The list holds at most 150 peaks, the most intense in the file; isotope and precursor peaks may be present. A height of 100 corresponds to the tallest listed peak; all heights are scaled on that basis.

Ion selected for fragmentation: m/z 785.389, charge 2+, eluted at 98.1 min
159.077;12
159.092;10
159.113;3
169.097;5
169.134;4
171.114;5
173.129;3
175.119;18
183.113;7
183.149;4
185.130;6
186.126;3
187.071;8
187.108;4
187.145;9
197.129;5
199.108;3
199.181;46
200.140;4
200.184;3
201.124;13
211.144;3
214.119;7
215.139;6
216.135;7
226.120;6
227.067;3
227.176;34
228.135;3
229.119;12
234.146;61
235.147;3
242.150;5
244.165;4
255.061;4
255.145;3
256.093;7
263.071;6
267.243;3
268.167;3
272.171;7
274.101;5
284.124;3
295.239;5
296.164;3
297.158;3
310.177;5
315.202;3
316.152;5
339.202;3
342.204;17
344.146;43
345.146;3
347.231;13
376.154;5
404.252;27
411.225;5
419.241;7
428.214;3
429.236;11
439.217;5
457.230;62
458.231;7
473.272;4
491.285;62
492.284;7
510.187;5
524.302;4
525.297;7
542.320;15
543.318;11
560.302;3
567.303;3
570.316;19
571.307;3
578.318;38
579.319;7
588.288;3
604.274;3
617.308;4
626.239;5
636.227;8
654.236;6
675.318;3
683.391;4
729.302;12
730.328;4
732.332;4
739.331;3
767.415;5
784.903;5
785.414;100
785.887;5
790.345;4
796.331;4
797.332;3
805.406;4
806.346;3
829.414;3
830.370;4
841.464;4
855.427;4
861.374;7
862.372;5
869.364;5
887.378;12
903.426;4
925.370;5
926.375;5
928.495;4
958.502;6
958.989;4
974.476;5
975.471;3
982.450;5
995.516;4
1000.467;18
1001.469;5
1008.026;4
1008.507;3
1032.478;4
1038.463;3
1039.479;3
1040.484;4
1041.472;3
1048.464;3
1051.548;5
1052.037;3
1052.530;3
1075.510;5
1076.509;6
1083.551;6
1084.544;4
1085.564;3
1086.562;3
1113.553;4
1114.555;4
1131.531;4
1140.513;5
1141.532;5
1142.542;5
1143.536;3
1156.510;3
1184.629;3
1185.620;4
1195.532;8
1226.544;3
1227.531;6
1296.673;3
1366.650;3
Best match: ILDDILGTC[Trioxidation]SSGISK
Chance of being right: 0.90
Modifications: trioxidation on C9; Elemental formula: C64H112N16O27S; Intensity explained: 49%; Bonds covered: 11 of 14
Interpreted peaks: [(491.29, "y5"), (457.23, "b4"), (234.15, "y2"), (199.18, "a2"), (344.15, "internal LDD"), (578.32, "y6"), (227.18, "b2"), (404.25, "y4"), (570.32, "b5"), (1000.47, "y10"), (342.20, "b3"), (542.32, "a5"), (347.23, "y3"), (201.12, "internal IS"), (887.38, "y9"), (159.08, "internal GT"), (229.12, "internal LD"), (429.24, "a4"), (216.14, "y2-H2O"), (183.11, "internal IS-H2O"), (458.23, "b4 iso1"), (492.28, "y5 iso1"), (579.32, "y6 iso1"), (1001.47, "y10 iso1"), (439.22, "b4-H2O"), (171.11, "internal LG"), (982.45, "y10-H2O"), (869.36, "y9-H2O"), (1113.55, "y11"), (1114.56, "y11 iso1"), (841.46, "b8"), (473.27, "y5-H2O"), (560.30, "y6-H2O"), (173.13, "internal IS-CO"), (200.18, "a2 iso1"), (235.15, "y2 iso1")]

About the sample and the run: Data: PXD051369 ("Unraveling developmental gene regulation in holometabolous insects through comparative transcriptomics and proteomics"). Organism of origin: Bombyx mori. Proteolysis was carried out with trypsin. Fragmentation was carried out by HCD, with Orbitrap Exploris 480 as the instrument.